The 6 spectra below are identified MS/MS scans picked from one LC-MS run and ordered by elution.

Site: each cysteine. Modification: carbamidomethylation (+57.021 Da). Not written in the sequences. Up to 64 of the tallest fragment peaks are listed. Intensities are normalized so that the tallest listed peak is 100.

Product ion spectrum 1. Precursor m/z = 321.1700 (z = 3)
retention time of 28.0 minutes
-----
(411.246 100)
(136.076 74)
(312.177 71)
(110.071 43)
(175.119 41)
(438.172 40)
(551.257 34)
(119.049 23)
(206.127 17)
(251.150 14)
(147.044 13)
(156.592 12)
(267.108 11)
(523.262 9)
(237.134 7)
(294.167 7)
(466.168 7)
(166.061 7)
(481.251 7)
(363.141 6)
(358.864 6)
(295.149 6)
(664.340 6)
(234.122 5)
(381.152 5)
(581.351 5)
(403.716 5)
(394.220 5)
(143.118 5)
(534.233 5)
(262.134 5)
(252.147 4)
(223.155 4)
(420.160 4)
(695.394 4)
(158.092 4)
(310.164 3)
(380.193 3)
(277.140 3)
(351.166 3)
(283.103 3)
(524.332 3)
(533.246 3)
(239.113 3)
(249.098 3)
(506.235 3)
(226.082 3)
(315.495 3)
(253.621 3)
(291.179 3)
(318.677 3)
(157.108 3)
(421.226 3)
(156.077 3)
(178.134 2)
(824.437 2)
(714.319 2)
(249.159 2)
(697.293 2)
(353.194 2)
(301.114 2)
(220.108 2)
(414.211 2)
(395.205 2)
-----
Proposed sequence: HENGIVHR
Confidence in the match: 0.99
Alternatives: -
Chemical formula: C40H64N16O12; Order taken from the database: none
Peak labels: 411.246 (y3), 312.177 (y2), 110.071 (immonium H), 175.119 (y1), 438.172 (b4), 551.257 (b5), 206.127 (y3++), 156.592 (y2++), 267.108 (b2), 523.262 (a5), 237.134 (internal-VH), 294.167 (y2-H2O), 481.251 (prec++), 363.141 (b3-H2O), 295.149 (y2-NH3), 381.152 (b3), 581.351 (y5), 403.716 (y7-H2O++), 394.220 (y3-NH3), 534.233 (b5-NH3), 420.160 (b4-H2O), 695.394 (y6), 158.092 (y1-NH3), 283.103 (internal-ENG-H2O), 524.332 (y4), 533.246 (b5-H2O), 239.113 (a2), 249.098 (b2-H2O), 315.495 (prec-NH3+++), 291.179 (y5++), 157.108 (y1-H2O), 824.437 (y7), 301.114 (internal-ENG)

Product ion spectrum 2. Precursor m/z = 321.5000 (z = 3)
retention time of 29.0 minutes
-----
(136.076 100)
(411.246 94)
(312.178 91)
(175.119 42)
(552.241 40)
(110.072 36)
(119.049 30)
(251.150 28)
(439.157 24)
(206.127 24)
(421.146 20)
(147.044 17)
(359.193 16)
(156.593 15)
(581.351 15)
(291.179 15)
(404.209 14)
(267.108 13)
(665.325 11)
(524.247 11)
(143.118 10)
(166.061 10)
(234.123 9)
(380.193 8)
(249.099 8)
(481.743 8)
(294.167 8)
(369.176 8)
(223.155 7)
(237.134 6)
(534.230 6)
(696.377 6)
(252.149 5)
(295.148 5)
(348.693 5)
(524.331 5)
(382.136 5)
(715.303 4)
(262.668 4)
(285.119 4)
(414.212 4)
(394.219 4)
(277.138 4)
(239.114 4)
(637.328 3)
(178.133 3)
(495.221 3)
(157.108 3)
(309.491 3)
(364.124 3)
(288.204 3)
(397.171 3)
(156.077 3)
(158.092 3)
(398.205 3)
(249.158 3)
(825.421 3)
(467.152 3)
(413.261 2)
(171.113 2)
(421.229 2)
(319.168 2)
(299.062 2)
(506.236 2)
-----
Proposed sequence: HEN[+0.9840]GIVHR
Confidence in the match: 0.90
Alternatives: -
Chemical formula: C40H63N15O13; Order taken from the database: none
Peak labels: 411.246 (y3), 312.178 (y2), 175.119 (y1), 552.241 (b5), 110.072 (immonium H), 439.157 (b4), 206.127 (y3++), 421.146 (b4-H2O), 156.593 (y2++), 581.351 (y5), 291.179 (y5++), 404.209 (y7-H2O++), 267.108 (b2), 524.247 (a5), 143.118 (internal-GI-CO), 249.099 (b2-H2O), 481.743 (prec++), 294.167 (y2-H2O), 237.134 (internal-VH), 534.230 (b5-H2O), 696.377 (y6), 295.148 (y2-NH3), 348.693 (y6++), 524.331 (y4), 382.136 (b3), 262.668 (y4++), 394.219 (y3-NH3), 239.114 (a2), 157.108 (y1-H2O), 364.124 (b3-H2O), 158.092 (y1-NH3), 825.421 (y7), 171.113 (internal-GI)

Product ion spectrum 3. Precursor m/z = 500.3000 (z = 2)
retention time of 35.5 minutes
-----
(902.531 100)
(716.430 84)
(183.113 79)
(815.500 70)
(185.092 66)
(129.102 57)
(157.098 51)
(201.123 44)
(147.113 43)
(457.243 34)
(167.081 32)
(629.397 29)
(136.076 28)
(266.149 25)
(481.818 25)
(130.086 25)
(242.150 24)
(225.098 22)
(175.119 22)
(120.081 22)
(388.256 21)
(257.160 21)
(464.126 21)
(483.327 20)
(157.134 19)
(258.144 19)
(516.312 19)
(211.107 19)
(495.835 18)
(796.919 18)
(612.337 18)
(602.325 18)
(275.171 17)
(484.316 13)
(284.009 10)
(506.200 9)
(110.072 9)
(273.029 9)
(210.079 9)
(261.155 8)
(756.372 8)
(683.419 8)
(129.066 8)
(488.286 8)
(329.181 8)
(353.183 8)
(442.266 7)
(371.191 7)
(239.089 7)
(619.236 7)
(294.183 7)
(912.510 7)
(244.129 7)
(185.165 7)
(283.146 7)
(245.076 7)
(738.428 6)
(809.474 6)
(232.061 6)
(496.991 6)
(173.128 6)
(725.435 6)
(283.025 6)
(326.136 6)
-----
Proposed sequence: PSVSLQIQK
Confidence in the match: 0.90
Alternatives: -
Chemical formula: C44H78N12O14; Order taken from the database: none
Peak labels: 902.531 (y8), 716.430 (y6), 183.113 (internal-SL-H2O), 815.500 (y7), 185.092 (b2), 129.102 (y1-H2O), 157.098 (a2), 201.123 (internal-SL), 147.113 (y1), 167.081 (b2-H2O), 629.397 (y5), 266.149 (b3-H2O), 130.086 (y1-NH3), 242.150 (internal-LQ), 388.256 (y3), 257.160 (y2-H2O), 258.144 (y2-NH3), 516.312 (y4), 612.337 (b6), 275.171 (y2), 329.181 (internal-SLQ), 353.183 (b4-H2O), 442.266 (internal-SLQI), 371.191 (b4), 173.128 (internal-SL-CO)

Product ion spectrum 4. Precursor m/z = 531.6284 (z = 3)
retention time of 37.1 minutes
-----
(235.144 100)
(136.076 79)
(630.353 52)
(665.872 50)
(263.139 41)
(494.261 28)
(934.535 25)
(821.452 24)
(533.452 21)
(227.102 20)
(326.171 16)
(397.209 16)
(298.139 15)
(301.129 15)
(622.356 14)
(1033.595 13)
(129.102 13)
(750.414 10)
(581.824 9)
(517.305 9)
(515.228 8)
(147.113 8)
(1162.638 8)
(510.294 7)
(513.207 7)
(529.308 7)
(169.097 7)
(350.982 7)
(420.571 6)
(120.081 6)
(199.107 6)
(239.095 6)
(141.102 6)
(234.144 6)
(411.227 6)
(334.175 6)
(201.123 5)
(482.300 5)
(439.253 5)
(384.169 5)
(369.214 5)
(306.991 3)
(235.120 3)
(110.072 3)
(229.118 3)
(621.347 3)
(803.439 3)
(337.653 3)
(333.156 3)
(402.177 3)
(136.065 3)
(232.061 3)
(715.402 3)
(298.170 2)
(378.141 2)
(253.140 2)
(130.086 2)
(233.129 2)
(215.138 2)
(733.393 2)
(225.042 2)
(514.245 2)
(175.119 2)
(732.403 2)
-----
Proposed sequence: YVAPEVLAQKPYSK
Confidence in the match: 0.99
Alternatives: -
Chemical formula: C75H117N17O21; Order taken from the database: none
Peak labels: 235.144 (a2), 136.076 (immonium Y), 630.353 (y11++), 665.872 (y12++), 263.139 (b2), 494.261 (y4), 934.535 (y8), 821.452 (y7), 227.102 (internal-PE), 326.171 (internal-PEV), 397.209 (y3), 298.139 (internal-APE), 622.356 (y5), 1033.595 (y9), 129.102 (y1-H2O), 750.414 (y6), 581.824 (y10++), 517.305 (y9++), 147.113 (y1), 1162.638 (y10), 510.294 (internal-PEVLA), 169.097 (internal-AP), 420.571 (y11+++), 199.107 (y3++), 141.102 (internal-AP-CO), 234.144 (y2), 411.227 (y7++), 334.175 (b3), 201.123 (internal-EV-CO), 439.253 (internal-PEVL), 229.118 (internal-EV), 621.347 (y11-H2O++), 803.439 (y7-H2O), 715.402 (y13++), 130.086 (y1-NH3), 733.393 (y6-NH3), 732.403 (y6-H2O)

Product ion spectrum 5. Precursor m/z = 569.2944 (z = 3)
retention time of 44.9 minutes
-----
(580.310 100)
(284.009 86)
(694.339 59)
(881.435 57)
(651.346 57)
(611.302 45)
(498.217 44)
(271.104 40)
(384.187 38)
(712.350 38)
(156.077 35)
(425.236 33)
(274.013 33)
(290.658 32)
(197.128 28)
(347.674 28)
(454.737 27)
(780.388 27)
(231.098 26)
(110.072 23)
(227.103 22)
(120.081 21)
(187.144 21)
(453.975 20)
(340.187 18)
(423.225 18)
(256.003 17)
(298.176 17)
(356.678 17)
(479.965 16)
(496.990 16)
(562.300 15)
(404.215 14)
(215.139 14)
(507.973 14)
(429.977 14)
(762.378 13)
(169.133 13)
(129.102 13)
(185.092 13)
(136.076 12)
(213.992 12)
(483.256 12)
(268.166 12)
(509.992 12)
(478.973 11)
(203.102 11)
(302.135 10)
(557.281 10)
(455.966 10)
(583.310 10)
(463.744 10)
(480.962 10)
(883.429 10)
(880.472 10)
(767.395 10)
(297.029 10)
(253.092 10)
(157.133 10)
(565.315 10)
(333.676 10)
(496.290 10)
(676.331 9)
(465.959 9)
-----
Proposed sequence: PSSPEITITEAPVLDH
Confidence in the match: 0.99
Alternatives: -
Chemical formula: C75H120N18O27; Order taken from the database: P1-S2, S3-E5
Peak labels: 580.310 (y5), 694.339 (b7-H2O), 881.435 (y8), 651.346 (y6), 611.302 (b6), 498.217 (b5), 271.104 (y2), 384.187 (y3), 712.350 (b7), 156.077 (y1), 425.236 (internal-PVLD), 290.658 (y5++), 197.128 (internal-PV), 780.388 (y7), 231.098 (internal-TE), 110.072 (immonium H), 227.103 (internal-PE), 187.144 (internal-IT-CO), 340.187 (internal-PEI), 562.300 (y5-H2O), 215.139 (internal-IT), 762.378 (y7-H2O), 169.133 (internal-PV-CO), 185.092 (b2), 483.256 (y4), 268.166 (internal-APV), 203.102 (internal-TE-CO), 302.135 (internal-TEA), 583.310 (a6), 253.092 (y2-H2O)

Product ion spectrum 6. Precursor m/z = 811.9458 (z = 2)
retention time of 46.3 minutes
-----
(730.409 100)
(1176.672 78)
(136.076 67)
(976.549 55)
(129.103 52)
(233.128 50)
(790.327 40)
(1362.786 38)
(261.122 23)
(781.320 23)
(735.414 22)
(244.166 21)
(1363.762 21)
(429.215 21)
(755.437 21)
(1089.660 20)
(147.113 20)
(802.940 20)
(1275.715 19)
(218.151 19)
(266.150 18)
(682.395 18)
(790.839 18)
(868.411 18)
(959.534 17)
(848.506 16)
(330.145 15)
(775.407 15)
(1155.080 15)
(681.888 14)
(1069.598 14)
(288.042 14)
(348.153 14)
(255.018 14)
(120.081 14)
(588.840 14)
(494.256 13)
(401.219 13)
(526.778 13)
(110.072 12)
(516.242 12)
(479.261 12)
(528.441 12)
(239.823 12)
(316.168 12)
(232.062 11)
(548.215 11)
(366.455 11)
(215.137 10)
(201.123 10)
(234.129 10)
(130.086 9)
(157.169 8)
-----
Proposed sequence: YPSVSLQIQKNFAK
Confidence in the match: 0.99
Alternatives: -
Chemical formula: C75H119N19O21; Order taken from the database: Q9-K10, N11-F12
Peak labels: 730.409 (y13++), 1176.672 (y10), 136.076 (immonium Y), 976.549 (y8), 129.103 (y1-H2O), 233.128 (a2), 1362.786 (y12), 261.122 (b2), 735.414 (y6), 429.215 (b4-H2O), 1089.660 (y9), 147.113 (y1), 802.940 (prec-H2O++), 218.151 (y2), 682.395 (y12++ isotope), 959.534 (y8-NH3), 848.506 (y7), 330.145 (b3-H2O), 775.407 (b7), 681.888 (y12++), 348.153 (b3), 120.081 (immonium F), 588.840 (y10++), 516.242 (b5-H2O), 479.261 (y4), 201.123 (y2-NH3), 130.086 (y1-NH3)

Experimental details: The sample derives from Homo sapiens. Fragmentation was carried out by HCD.